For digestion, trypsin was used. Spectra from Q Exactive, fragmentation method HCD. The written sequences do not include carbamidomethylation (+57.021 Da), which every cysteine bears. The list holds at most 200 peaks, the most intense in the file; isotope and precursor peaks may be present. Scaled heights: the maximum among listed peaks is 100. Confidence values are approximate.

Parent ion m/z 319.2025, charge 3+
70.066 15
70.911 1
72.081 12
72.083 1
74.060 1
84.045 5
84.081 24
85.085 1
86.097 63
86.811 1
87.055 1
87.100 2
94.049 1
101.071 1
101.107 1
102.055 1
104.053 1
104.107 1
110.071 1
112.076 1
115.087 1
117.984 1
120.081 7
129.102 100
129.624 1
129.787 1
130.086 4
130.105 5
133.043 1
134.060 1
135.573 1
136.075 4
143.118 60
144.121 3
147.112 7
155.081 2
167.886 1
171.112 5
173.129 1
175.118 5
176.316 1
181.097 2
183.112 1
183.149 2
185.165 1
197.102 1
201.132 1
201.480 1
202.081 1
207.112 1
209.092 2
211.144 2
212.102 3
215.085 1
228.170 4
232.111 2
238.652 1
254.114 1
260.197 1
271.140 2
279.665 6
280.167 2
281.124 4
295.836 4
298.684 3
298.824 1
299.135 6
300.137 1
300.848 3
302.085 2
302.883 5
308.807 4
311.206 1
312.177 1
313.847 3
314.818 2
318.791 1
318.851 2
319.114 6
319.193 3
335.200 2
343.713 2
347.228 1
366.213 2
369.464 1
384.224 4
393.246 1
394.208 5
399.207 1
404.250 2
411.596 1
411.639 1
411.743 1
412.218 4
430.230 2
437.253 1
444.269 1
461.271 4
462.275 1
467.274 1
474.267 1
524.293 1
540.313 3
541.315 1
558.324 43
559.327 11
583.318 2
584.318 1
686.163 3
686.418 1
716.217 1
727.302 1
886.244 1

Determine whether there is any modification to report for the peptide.
No, none.

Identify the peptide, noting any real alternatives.
GLVKPGGSLK (very high)

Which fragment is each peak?
mz,ion
147.11,y1
74.06,y1^2+
260.20,y2
347.23,y3
404.25,y4
461.27,y5
558.32,y6
279.67,y6^2+
686.42,y7
343.71,y7^2+
393.25,y8^2+
171.11,b2
129.10,y1-H2O
130.09,y1-NH3
540.31,y6-H2O
335.20,y7-NH3^2+
143.12,a2
155.08,internal PG
202.08,internal GGS
212.10,internal PGG
228.17,internal VK
299.14,internal PGGS
412.22,internal PGGSL
70.07,immonium P
72.08,immonium V
84.08,immonium K-NH3
86.10,immonium L/I
101.11,immonium K
85.09,immonium K-NH3 isotope
87.10,immonium L/I isotope
144.12,a2 isotope
280.17,y6^2+ isotope
300.14,internal PGGS isotope
462.28,y5 isotope
541.32,y6-H2O isotope
559.33,y6 isotope

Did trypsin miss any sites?
No missed cleavages.

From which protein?
Ig heavy chain V region 345 (P18526), residues 29 to 38 (not unique: other genes encoding it, 45).